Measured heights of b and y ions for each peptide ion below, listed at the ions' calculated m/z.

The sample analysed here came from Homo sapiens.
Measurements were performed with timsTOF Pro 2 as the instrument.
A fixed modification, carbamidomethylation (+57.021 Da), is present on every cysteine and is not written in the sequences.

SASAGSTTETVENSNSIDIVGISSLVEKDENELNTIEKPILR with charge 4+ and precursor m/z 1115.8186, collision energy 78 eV
498.340 (Intensität 60) y4;
562.247 (Intensität 58) b7;
598.872 (Intensität 62) y10++;
626.435 (Intensität 96) y5;
663.294 (Intensität 51) b8;
755.477 (Intensität 69) y6;
792.337 (Intensität 62) b9;
868.561 (Intensität 44) y7;
1020.552 (Intensität 29) y17++;
1083.652 (Intensität 56) y9;
1249.179 (Intensität 58) y22++;
1298.713 (Intensität 100) y23++;
1325.779 (Intensität 10) y11;
1469.311 (Intensität 52) y26++;
1523.646 (Intensität 13) b16

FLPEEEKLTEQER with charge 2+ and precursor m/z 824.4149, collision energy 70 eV
261.160 (Intensität 76) b2;
304.162 (Intensität 62) y2;
432.220 (Intensität 60) y3;
561.263 (Intensität 30) y4;
662.310 (Intensität 58) y5;
775.394 (Intensität 66) y6;
903.489 (Intensität 94) y7;
1032.532 (Intensität 26) y8;
1161.575 (Intensität 31) y9;
1216.610 (Intensität 46) b10;
1290.617 (Intensität 46) y10;
1387.670 (Intensität 100) y11

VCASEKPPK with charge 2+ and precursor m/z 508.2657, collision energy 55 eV
244.166 (Intensität 63) y2;
260.106 (Intensität 29) b2;
341.218 (Intensität 100) y3;
469.313 (Intensität 32) y4;
598.356 (Intensität 26) y5;
675.313 (Intensität 32) b6;
685.388 (Intensität 26) y6;
756.425 (Intensität 25) y7;
916.456 (Intensität 31) y8